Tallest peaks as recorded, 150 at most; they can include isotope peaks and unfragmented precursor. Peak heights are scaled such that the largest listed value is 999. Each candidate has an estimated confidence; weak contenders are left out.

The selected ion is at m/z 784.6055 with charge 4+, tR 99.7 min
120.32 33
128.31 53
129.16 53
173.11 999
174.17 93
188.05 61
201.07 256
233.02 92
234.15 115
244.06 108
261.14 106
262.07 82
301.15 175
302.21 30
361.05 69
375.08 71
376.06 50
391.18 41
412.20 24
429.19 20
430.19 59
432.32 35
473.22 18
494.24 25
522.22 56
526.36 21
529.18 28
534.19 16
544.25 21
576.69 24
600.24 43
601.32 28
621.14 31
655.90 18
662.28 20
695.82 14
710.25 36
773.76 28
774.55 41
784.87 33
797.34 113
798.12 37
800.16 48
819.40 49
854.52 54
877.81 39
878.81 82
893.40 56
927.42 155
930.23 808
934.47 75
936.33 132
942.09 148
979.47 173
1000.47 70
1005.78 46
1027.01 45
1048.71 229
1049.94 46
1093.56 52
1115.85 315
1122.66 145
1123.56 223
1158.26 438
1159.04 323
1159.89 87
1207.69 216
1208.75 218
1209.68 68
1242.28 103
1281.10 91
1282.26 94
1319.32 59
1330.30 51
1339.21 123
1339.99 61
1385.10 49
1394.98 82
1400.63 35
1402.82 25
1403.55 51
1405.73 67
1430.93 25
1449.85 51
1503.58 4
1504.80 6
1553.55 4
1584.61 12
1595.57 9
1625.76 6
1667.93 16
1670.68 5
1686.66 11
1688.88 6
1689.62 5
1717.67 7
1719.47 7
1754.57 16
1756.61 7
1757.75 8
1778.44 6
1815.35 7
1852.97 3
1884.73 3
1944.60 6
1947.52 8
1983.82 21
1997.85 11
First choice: TVM[Oxidation]E[Dehydrated]NFVAFVDKCCAADDKEACFAVEGPK
Probability correct: 80%
Close rivals: T[Dehydrated]VM[Oxidation]ENFVAFVDKCCAADDKEACFAVEGPK (5%)
From protein: Albumin (ALB, P02769)
Location: 569-597
Species: Bos taurus
Precursor neutral mass: 3134.393 Da
Identified fragments for the leading candidate: 129.16 = y1-H2O | 173.11 = a2 | 201.07 = b2 | 244.06 = y2 | 301.15 = y3 | 412.20 = y4-H2O | 430.19 = y4 | 529.18 = y5 | 600.24 = y6 | 797.34 = b22³⁺ | 819.40 = b7 | 878.81 = y17²⁺ | 930.23 = y26³⁺ | 979.47 = b18²⁺ | 1000.47 = y19²⁺ | 1123.56 = y21²⁺ | 1208.75 = y23²⁺ | 1282.26 = y24²⁺ | 1339.21 = y25²⁺ | 1394.98 = y26²⁺ | 1756.61 = y17 | 1757.75 = y17 M+1 | 1884.73 = y18

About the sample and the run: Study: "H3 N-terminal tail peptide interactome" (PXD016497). The biological source of the sample is Xenopus laevis. The sample: material: egg extract; extract: biotinylated H3.3 N-terminal tail peptide pull-down, streptavidin beads. Digestion protease: trypsin. Acquisition details: instrument Orbitrap Fusion, fragmentation HCD. MS2 resolution: low (0.5 m/z tolerance).